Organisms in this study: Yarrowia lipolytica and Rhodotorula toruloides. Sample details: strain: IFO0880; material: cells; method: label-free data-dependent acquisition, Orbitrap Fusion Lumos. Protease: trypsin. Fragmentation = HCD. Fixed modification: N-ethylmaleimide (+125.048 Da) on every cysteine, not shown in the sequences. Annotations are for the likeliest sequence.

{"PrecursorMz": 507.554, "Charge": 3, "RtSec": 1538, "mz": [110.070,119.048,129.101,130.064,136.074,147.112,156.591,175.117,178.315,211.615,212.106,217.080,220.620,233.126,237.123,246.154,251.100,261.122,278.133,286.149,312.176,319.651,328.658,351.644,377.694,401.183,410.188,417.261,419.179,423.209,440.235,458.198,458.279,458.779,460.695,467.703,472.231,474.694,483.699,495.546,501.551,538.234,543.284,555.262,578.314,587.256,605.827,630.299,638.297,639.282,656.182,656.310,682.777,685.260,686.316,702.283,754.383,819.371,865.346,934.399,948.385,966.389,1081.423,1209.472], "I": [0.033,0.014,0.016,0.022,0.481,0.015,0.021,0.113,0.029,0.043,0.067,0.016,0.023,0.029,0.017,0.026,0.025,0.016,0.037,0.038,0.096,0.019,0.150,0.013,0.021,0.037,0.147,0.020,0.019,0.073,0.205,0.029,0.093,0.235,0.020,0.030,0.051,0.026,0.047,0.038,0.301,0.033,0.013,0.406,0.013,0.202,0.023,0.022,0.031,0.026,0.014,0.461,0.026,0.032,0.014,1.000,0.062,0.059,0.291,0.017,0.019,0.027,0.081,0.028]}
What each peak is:
Imm-H: 110.070
Imm-Y: 136.074
y2(2+): 156.591
y1: 175.117
y3-NH3(2+): 212.106
internal TD: 217.080
y3(2+): 220.620
y4(2+): 278.133
b2: 286.149
y2: 312.176
y5-H2O(2+): 319.651
y5(2+): 328.658
b5(2+): 351.644
y6-H2O(2+): 401.183
y6(2+): 410.188
y3-NH3: 423.209
y3: 440.235
y7(2+): 467.703
b3: 472.231
b7-H2O(2+): 474.694
b7(2+): 483.699
precursor-H2O(3+): 501.551
y4-NH3: 538.234
y4: 555.262
b4: 587.256
y5-H2O: 638.297
y5-NH3: 639.282
y5: 656.310
y10(2+): 682.777
b5-NH3: 685.260
b5: 702.283
y6: 819.371
b6: 865.346
y7: 934.399
b7-H2O: 948.385
b7: 966.389
b8: 1081.423
b9: 1209.472
Best match: REWDDYTDQHR
Confidence in the match: high
Mods: none | Bond coverage: 10 of 10 | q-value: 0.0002 | Measured neutral mass: 1519.640 Da